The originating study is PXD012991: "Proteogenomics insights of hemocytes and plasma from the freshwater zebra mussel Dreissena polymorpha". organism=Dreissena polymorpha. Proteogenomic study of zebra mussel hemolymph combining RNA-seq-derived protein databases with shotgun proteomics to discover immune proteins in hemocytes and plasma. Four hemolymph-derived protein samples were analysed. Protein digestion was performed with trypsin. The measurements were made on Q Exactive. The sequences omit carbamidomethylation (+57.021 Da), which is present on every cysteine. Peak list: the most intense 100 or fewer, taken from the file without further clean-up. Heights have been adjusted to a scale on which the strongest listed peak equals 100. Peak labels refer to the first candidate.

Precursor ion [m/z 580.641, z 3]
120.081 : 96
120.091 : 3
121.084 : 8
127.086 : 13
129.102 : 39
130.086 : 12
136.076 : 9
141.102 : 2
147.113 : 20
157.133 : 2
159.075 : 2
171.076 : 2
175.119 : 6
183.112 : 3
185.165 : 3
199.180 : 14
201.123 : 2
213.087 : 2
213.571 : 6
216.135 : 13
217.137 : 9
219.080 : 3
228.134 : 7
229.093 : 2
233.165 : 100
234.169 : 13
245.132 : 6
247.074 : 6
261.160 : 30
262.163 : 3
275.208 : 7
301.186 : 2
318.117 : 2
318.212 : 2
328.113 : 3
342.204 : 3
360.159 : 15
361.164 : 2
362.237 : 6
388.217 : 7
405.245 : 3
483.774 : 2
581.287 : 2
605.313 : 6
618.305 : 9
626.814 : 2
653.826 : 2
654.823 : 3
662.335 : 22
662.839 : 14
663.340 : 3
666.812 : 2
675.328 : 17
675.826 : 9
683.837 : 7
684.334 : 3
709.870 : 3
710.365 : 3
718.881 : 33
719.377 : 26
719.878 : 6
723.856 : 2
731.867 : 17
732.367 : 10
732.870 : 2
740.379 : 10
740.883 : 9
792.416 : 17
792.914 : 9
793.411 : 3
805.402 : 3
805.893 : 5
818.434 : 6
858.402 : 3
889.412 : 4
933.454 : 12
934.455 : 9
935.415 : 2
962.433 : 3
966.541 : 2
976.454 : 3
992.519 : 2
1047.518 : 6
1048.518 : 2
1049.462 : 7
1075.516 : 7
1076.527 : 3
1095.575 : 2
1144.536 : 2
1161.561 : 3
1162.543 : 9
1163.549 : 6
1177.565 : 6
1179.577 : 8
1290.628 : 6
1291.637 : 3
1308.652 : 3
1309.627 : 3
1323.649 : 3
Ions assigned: no assignments
ID: no peptide assigned
Observed mass: 1738.901 Da